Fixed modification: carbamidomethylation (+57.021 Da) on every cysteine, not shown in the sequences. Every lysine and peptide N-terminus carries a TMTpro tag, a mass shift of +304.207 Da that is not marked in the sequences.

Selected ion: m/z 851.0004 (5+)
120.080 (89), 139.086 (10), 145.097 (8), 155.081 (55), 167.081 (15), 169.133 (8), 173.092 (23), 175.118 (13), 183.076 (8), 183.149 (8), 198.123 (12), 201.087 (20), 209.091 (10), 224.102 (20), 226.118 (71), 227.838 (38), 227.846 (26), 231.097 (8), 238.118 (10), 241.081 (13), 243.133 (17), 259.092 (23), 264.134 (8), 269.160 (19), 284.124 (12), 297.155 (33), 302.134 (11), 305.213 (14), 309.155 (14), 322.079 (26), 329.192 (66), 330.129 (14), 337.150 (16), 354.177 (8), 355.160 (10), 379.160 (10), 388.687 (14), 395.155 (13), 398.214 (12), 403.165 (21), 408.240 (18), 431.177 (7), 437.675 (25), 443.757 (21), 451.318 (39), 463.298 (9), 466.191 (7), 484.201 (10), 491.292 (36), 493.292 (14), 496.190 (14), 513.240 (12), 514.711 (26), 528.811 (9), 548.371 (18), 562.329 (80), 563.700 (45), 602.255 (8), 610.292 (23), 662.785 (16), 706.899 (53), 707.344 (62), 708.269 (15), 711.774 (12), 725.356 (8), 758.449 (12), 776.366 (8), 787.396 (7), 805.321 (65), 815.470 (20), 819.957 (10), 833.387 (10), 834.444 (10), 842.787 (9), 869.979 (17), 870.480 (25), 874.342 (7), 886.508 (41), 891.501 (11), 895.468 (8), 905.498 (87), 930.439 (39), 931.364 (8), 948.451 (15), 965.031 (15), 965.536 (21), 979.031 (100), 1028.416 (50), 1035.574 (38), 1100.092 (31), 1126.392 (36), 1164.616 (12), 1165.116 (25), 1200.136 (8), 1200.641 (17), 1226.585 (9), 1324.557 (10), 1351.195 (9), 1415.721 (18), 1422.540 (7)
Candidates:
#1 WAPVGAVAEARPGATAFLEEATAEEPGAAPGS[+79.9663]PPDS[+79.9663]PGR: firm, 99%
Molecular formula: C174[13C]7H279N47[15N]2O65P2
Precursor mass error: -0.6 ppm
Intensity explained: 73%
Cleavages seen: 20 of 38
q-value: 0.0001
Precursor neutral mass: 4249.966 Da
Fragment assignments:
ion	m/z
F immonium	120.080
internal-AT-CO	145.097
internal-PG	155.081
internal-AT	173.092
y1	175.118
internal-AE-H2O	183.076
internal-AE	201.087
internal-PGA	226.118
internal-EE-CO	231.097
internal-EE-H2O	241.081
internal-LE	243.133
internal-EE	259.092
internal-EPG	284.124
internal-PGAA	297.155
internal-EAT	302.134
intact tag	305.213
internal-PGS[+79.9663]	322.079
y3	329.192
internal-EEA	330.129
y7-H3PO4 2+	354.177
internal-EPGA	355.160
y4-H3PO4	398.214
y7 2+	403.165
internal-EEAT	431.177
y8-H3PO4 2+	437.675
a1	463.298
b1	491.292
y4	496.190
y5-H3PO4	513.240
y10-H3PO4 2+	514.711
b2	562.329
y10 2+	563.700
y6-H3PO4	610.292
y14-H3PO4 2+	662.785
b11 2+	706.899
y7-H3PO4	707.344
y6	708.269
y14 2+	711.774
b4	758.449
y7	805.321
b5	815.470
b15 2+	869.979
b15 2+ M+1	870.480
y8-H3PO4	874.342
b6	886.508
b16 2+	905.498
y9-H3PO4	931.364
b17 2+	979.031
y10-H3PO4	1028.416
b18 2+	1035.574
b19 2+	1100.092
y10	1126.392
b20 2+	1164.616
b20 2+ M+1	1165.116
b21 2+	1200.136
b21 2+ M+1	1200.641
y14-H3PO4	1324.557
y14	1422.540

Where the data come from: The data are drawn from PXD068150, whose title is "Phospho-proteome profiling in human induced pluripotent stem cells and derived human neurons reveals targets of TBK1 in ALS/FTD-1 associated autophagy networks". The material is from Homo sapiens. Conditions of this sample: method: TMTpro 18-plex, Orbitrap HCD MS2. The protein sample was treated with trypsin for digestion. The experiment used HCD for fragmentation.